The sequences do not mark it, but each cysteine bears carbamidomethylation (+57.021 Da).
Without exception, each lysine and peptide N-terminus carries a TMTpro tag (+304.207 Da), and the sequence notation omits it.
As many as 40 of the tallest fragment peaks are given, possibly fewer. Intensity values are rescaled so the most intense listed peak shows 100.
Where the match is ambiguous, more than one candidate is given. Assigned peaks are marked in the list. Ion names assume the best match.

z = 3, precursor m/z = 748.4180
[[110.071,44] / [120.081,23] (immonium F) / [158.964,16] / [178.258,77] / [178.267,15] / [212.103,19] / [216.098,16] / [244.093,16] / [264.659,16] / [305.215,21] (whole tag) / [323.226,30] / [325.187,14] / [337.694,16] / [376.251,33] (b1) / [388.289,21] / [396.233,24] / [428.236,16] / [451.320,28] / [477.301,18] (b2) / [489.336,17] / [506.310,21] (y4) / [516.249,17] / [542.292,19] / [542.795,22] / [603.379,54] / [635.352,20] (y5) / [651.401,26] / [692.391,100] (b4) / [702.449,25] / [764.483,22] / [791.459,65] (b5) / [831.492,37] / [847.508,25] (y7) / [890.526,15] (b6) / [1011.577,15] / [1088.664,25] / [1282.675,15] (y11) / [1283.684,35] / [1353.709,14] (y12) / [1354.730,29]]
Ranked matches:
1. ATSQVVAGTNYVIEFIAR [0.99]
PTMs: only the fixed ones
Molecular formula: C95[13C]7H164N24[15N]2O30
Calculated monoisotopic mass: 2242.2282 Da
Precursor error: +1.8 ppm
Share of listed intensity explained: 34%
Bonds covered: 9 of 17
Protein match: HMW kininogen-II (Kng2, Q6S9I3)
Species: Mus musculus
Precursor neutral mass: 2242.232 Da
Order not fixed by the main ion series: S3-Q4, G8-Y11, V12-I13, F15-R18

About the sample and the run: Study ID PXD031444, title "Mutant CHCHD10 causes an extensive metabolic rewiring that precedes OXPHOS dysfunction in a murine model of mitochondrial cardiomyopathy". The origin of the sample is Mus musculus. Recorded for this sample: material: heart. Proteins were cut into peptides with trypsin. For these measurements the instrument was Orbitrap Fusion Lumos and fragmentation was done by HCD.